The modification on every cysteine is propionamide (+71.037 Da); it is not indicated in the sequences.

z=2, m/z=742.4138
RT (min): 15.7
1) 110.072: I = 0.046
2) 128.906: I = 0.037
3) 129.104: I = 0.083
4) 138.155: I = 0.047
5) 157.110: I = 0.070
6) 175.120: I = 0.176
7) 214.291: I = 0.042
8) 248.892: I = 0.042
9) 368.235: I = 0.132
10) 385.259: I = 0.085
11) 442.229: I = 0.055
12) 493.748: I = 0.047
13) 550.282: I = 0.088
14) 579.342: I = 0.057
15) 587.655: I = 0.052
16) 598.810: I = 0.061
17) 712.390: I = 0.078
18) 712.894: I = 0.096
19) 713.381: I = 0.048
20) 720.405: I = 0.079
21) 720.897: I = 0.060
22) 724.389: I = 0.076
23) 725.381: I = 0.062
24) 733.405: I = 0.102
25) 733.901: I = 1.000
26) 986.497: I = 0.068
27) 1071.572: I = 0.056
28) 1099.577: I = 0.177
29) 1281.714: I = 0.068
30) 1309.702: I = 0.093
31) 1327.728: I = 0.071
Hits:
1. RVYGGQSTHLPLR, 0.90
Modified residues: none; Formula: C65H106N22O18; Intensity explained: 72%; Backbone bonds with an ion: 5 of 12; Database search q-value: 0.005; Protein: Protein translocase subunit SecY (secY, A0A1M6G9N7); Precursor neutral mass: 1482.813 Da; Residues the ladder does not order: V2-H9
Ion assignments: 110.072 immonium H | 157.110 y(1)-18 | 175.120 y(1) | 368.235 y(3)-17 | 385.259 y(3) | 493.748 b(9)^2 | 550.282 b(10)^2 | 598.810 b(11)^2 | 733.405 parent-18^2 | 733.901 parent-17^2 | 986.497 b(9) | 1071.572 a(10) | 1099.577 b(10) | 1281.714 a(12) | 1309.702 b(12) | 1327.728 y(12)

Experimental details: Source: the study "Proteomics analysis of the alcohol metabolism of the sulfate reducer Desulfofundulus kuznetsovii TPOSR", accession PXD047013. The sample was prepared from Desulfofundulus sp. TPOSR. The sample: strain: TPOSR (DSM 110707); genome: GCF_011393055.1; material: cells; treatment: lactate (20 mM) as electron donor; time: mid-exponential phase. Proteins were subjected to digestion with trypsin. Measured on Orbitrap Exploris 480 (HCD).